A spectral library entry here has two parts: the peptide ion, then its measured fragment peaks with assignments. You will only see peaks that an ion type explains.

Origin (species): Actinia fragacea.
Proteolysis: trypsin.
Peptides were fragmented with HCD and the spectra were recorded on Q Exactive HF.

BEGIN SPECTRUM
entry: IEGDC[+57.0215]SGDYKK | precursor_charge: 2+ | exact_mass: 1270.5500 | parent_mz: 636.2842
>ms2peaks
102.055 177 [imm E] | 129.103 820 [y1-H2O] | 130.087 154 [y1-NH3] | 133.043 73 [imm C(cam)] | 136.076 82 [imm Y]
147.113 277 [y1] | 215.140 932 [a2] | 243.134 518 [b2] | 248.071 61 [int C[+57.0215]S] | 275.208 136 [y2]
333.086 82 [int GDC[+57.0215]] | 420.119 60 [int GDC[+57.0215]S] | 438.270 273 [y3] | 515.217 131 [y9++] | 570.735 203 [y10-H2O++]
579.740 171 [y10++] | 610.319 120 [y5] | 627.277 89 [precursor-H2O++] | 627.771 71 [precursor-NH3++] | 697.351 188 [y6]
857.381 201 [y7] | 972.409 85 [y8] | 1011.418 114 [y9-H2O] | 1029.430 999 [y9] | 1140.462 119 [y10-H2O]
1158.474 409 [y10]
END SPECTRUM
Estimated probability: 0.99